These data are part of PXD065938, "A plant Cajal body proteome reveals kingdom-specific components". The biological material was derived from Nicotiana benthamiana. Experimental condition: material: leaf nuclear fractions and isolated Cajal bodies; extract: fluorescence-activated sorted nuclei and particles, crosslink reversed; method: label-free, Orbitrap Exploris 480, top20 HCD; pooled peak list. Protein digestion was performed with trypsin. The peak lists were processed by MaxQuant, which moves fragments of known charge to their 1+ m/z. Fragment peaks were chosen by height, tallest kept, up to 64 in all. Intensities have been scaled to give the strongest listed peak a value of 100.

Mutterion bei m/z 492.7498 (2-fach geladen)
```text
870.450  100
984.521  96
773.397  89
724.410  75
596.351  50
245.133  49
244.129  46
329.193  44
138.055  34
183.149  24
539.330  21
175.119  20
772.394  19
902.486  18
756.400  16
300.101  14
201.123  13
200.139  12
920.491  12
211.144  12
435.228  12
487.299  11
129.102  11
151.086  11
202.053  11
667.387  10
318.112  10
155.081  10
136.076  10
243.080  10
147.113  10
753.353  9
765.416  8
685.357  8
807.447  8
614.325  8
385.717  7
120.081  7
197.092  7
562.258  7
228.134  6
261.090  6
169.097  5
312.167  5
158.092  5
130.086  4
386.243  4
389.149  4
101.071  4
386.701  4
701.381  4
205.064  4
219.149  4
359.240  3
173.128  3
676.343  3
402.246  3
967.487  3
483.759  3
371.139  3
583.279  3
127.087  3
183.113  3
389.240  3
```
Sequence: [Acetyl]-AM[Oxidation]GAGPIPGR [80%]
Fragment matches: y1-NH3 (158.092), y1 (175.119), b2-CH4SO (197.092), b2-H2O (243.080), b2 (261.090), b3-H2O (300.101), y3-NH3 (312.167), b3 (318.112), y3 (329.193), b4-H2O (371.139), b4 (389.149), y5 (539.330), y6 (596.351), y7 (667.387), y8 (724.410), b8 (753.353), y9-CH4SO (807.447)